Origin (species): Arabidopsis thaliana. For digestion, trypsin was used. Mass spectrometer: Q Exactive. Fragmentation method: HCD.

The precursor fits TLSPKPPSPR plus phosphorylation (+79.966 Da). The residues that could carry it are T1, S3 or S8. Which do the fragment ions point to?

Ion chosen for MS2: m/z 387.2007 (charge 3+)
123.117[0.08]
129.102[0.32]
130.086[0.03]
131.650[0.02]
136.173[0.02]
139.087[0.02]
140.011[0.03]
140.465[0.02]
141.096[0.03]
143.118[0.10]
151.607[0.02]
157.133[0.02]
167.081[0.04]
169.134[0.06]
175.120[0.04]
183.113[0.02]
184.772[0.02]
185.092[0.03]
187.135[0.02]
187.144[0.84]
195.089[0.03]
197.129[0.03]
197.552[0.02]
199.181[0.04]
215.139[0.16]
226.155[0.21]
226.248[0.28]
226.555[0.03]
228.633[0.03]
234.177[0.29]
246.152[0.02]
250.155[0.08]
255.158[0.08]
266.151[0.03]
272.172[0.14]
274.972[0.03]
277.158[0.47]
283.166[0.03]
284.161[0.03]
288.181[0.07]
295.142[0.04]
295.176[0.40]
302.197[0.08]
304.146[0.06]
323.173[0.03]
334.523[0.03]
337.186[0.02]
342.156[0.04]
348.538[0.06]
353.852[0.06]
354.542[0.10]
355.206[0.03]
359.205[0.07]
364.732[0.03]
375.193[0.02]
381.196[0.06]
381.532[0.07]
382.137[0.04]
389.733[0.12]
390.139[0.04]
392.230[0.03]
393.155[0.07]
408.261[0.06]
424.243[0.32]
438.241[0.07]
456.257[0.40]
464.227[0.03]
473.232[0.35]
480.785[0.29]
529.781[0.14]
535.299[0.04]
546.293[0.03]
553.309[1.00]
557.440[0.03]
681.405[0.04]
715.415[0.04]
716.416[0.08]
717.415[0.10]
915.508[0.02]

Position of the modification: S3. Written out: TLS[Phospho]PKPPSPR. Take b2 at 215.139 and y8^2+ at 473.232: this evidence fits S3 and not T1. With the modification on S3 there is a fit to y5^2+ at 277.158, y4 at 456.257 and y5 at 553.309; with it on S8 there is not.

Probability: 99%
Annotation: 167.081 internal PS-H2O, 175.120 y1, 185.092 internal PS, 187.144 a2, 197.129 b2-H2O, 215.139 b2, 226.155 internal PK, 228.633 y4^2+, 255.158 b5-H3PO4^2+, 272.172 y2, 277.158 y5^2+, 284.161 b3-H3PO4, 295.142 b5-H2O^2+, 304.146 b5^2+, 354.542 precursor-H3PO4^3+, 359.205 y3, 381.196 precursor-H2O^3+, 381.532 precursor-H2O^3+ 13C, 382.137 b3, 389.733 y7^2+, 393.155 internal S[Phospho]PK, 424.243 y8-H3PO4^2+, 438.241 y4-H2O, 456.257 y4, 464.227 y8-H2O^2+, 473.232 y8^2+, 480.785 y9-H3PO4^2+, 535.299 y5-H2O, 553.309 y5, 681.405 y6